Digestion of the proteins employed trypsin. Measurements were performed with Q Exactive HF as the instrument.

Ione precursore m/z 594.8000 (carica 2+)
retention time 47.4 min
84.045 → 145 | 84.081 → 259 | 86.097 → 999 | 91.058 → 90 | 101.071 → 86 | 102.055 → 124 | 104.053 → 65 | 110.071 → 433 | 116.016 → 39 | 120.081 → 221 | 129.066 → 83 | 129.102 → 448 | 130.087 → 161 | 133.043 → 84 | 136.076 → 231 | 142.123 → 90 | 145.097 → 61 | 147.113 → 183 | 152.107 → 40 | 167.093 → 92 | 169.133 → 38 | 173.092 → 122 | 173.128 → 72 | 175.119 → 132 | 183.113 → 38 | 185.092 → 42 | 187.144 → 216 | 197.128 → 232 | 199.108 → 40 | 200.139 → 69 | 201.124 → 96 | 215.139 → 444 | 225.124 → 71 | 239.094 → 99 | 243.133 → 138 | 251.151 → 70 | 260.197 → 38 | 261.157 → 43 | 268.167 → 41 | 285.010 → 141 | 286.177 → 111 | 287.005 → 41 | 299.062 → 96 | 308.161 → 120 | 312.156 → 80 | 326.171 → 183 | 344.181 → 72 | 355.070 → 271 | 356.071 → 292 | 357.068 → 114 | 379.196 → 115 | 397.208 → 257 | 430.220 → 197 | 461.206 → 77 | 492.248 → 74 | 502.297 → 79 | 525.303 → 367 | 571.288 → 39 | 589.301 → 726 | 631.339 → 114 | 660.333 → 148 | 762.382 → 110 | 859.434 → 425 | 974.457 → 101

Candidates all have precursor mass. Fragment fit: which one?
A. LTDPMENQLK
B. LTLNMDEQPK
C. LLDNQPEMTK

Selected: A, LTDPMENQLK. A count of matched b and y ions gives 9 for A, 3 for B and 2 for C.

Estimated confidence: very high
Ion assignments:
84.045 immonium E-H2O
84.081 immonium K-NH3
86.097 immonium L/I
101.071 immonium Q
102.055 immonium E
104.053 immonium M
129.102 y1-H2O
130.087 y1-NH3
147.113 y1
187.144 a2
197.128 b2-H2O
215.139 b2
260.197 y2
312.156 b3-H2O
430.220 y7++
502.297 y4
631.339 y5
762.382 y6
859.434 y7
974.457 y8